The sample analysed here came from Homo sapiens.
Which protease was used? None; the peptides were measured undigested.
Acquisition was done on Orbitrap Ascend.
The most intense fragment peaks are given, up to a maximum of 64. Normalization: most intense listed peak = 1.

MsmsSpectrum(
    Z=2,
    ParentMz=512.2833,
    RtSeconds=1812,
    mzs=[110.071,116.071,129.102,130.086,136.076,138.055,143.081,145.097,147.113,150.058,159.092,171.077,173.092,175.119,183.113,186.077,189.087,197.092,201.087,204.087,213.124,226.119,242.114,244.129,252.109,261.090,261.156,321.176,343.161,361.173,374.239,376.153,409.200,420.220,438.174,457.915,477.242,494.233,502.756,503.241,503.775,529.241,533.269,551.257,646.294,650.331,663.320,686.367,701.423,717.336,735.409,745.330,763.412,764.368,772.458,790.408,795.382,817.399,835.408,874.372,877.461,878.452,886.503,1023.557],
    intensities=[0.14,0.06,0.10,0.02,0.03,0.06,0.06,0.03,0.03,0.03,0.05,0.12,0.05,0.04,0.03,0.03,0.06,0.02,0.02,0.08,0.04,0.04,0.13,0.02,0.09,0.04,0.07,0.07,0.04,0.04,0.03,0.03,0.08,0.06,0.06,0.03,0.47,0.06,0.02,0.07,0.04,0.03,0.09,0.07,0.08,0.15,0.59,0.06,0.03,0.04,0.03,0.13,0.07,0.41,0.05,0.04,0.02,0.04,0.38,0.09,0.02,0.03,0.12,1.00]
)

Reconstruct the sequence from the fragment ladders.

With m/z 512.2833 and charge 2+, the precursor has a neutral mass of 1022.552 Da.

y series, read from the C-terminus, starting from water plus a proton (19.018):
y1 147.113: +128.095 = K
y2 261.156: +114.043 = N
y3 374.239: +113.083 = L/I
y ion 701.423: +327.184 = an unassigned stretch
y ion 772.458: +71.035 = A
y ion 886.503: +114.045 = N
Step from the final y ion to the whole peptide (MH+): 137.06 = H

The b series goes from the N-terminus, and its starting value is a proton (1.007):
b2 252.109: +251.102 = a gap consistent with H + N
b ion 438.174: +186.065 = a gap consistent with W, or A + D, or E + G
b ion 551.257: +113.083 = L/I
b ion 650.331: +99.074 = V
b ion 763.412: +113.081 = L/I
b ion 877.461: +114.049 = N
From the last b ion up to MH+ less water: 128.09 = K

The complement of y 701.423 lies 115.03 from b 438.174: D

The peptide assignment is HNADIVLNK, for which the calculated mass is 1022.551 Da. The mass differences alone cannot distinguish L from I.

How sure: very high
Matched peaks: 110.071 Imm-H, 129.102 y1-H2O, 130.086 y1-NH3, 147.113 y1, 244.129 y2-NH3, 252.109 b2, 261.156 y2, 374.239 y3, 438.174 b4, 503.775 prec-NH3^2, 551.257 b5, 650.331 b6, 701.423 y6, 763.412 b7, 772.458 y7, 877.461 b8, 886.503 y8, 1023.557 prec